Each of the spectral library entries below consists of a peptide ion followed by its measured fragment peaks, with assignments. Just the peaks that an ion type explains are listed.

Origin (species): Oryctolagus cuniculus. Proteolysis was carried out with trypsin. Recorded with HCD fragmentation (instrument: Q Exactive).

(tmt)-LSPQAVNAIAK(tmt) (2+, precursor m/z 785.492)
101.071	8	imm(Q)
186.087	3	internal NA
198.124	4	internal PQ-CO
214.119	3	internal VN
226.118	12	internal PQ
230.170	100	tag ion
297.155	11	internal PQA
313.150	5	internal SPQ
315.259	32	a1
343.254	53	b1
356.193	4	internal AVNA
376.275	25	y1
384.187	5	internal SPQA
396.224	11	internal PQAV
402.291	12	a2
412.276	5	b2-H2O
430.286	50	b2
447.313	34	y2
510.269	3	internal PQAVN
560.396	18	y3
581.302	7	internal PQAVNA
627.403	5	a4
631.433	13	y4
655.396	15	b4
698.437	9	a5
726.434	20	b5
745.476	22	y5
776.487	3	precursor-H2O++
776.979	5	precursor-NH3++
797.504	3	a6
825.500	10	b6
844.543	12	y6
915.580	7	y7
939.546	14	b7
1010.578	8	b8
1123.672	5	b9
1140.695	16	y9
1227.720	7	y10
Est. probability: 99%

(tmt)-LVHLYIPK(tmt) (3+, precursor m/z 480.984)
110.072	100	imm(H)
136.076	38	imm(Y)
230.170	30	tag ion
237.168	8	y2++
249.159	11	internal LY-CO
277.153	4	internal LY
290.194	71	b3++
315.259	9	a1
343.254	30	b1
346.735	8	b4++
376.275	28	y1
414.327	4	a2
442.322	80	b2
473.328	99	y2
551.385	9	a3
579.381	62	b3
586.411	6	y3
692.464	7	b4
Est. probability: 99%

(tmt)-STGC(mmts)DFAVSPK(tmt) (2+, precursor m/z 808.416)
120.081	6	imm(F)
230.170	100	tag ion
289.207	18	a1
317.202	19	b1
376.276	25	y1
390.254	8	a2
418.250	6	b2
473.328	73	y2
475.271	7	b3
543.335	10	y3-NH3
560.360	42	y3
659.427	12	y4
730.466	8	y5
739.295	56	b5
886.362	23	b6
957.400	42	b7
1056.466	22	b8
Est. probability: 99%

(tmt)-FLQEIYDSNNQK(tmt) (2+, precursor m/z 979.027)
230.170	100	tag ion
349.242	20	a1
376.275	20	y1
377.238	50	b1
490.323	22	b2
618.379	27	b3
719.430	12	a4
732.417	10	y4
747.424	34	b4
819.451	14	y5
860.504	26	b5
1097.536	11	y7
1138.598	15	b7
1210.611	14	y8
Est. probability: 99%